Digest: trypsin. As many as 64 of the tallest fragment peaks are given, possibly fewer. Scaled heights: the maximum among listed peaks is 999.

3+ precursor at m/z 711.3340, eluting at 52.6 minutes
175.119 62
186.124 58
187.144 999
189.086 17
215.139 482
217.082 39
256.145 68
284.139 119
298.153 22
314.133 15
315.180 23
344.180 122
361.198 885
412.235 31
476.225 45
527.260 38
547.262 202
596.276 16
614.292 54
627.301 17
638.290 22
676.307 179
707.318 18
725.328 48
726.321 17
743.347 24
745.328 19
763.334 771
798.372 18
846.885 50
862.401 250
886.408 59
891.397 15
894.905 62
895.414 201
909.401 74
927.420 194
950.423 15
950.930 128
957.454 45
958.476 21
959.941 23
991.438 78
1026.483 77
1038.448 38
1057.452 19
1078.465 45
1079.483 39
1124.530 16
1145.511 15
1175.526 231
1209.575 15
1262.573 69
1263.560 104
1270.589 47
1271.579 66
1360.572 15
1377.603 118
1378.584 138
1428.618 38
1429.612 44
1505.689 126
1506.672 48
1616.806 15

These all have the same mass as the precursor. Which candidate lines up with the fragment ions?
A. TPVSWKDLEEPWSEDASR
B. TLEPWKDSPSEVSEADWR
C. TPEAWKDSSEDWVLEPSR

B fits best. Ion matches (b and y): 1 for A, 19 for B and 1 for C.

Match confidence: very high, 99%
Fragment annotation:
175.119 y1
187.144 a2
189.086 internal-SE-CO
215.139 b2
217.082 internal-SE
256.145 internal-PW-CO
284.139 internal-PW
314.133 internal-PSE
315.180 internal-WK
344.180 b3
361.198 y2
412.235 internal-PWK
476.225 y3
527.260 internal-PWKD
547.262 y4
614.292 internal-PWKDS
676.307 y5
745.328 y6-H2O
763.334 y6
862.401 y7
886.408 b16++
894.905 y15++
950.423 y16-H2O++
950.930 y16-NH3++
957.454 b8
991.438 y8
1078.465 y9
1124.530 b10-NH3
1175.526 y10
1262.573 y11
1270.589 b11
1360.572 y12-NH3
1377.603 y12
1505.689 y13